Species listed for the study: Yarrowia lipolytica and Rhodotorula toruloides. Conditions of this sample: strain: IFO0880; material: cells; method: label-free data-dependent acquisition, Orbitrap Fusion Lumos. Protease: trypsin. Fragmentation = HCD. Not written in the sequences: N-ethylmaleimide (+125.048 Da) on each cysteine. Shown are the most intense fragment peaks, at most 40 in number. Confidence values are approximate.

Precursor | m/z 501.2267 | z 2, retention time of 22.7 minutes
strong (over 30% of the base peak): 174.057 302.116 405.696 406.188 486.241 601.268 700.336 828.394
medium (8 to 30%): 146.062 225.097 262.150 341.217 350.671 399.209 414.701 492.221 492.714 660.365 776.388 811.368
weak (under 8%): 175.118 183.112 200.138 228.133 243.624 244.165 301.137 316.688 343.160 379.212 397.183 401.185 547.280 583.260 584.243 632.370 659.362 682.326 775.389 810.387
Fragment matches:
- a1, 146.06
- b1, 174.06
- y1, 175.12
- internal QV-CO, 200.14
- internal SH, 225.10
- internal QV, 228.13
- y4^2+, 243.62
- y2, 262.15
- y5^2+, 301.14
- b2, 302.12
- internal QVD, 343.16
- y6^2+, 350.67
- y3, 399.21
- b3, 401.19
- y7-H2O^2+, 405.70
- y7-NH3^2+, 406.19
- y7^2+, 414.70
- y4, 486.24
- parent-H2O^2+, 492.22
- parent-NH3^2+, 492.71
- y5-H2O, 583.26
- y5-NH3, 584.24
- y5, 601.27
- y6-H2O, 682.33
- y6, 700.34
- y7-H2O, 810.39
- y7-NH3, 811.37
- y7, 828.39
Proposed peptide: [+42.0106]-MQVDSHSR, 0.99
Modifications: acetylation on the N-terminus; Formula: C39H64N14O15S; Calculated monoisotopic mass: 1000.4396 Da; Precursor error: -0.8 ppm; Explained intensity: 91%; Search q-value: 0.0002; Stretches of unproven order: none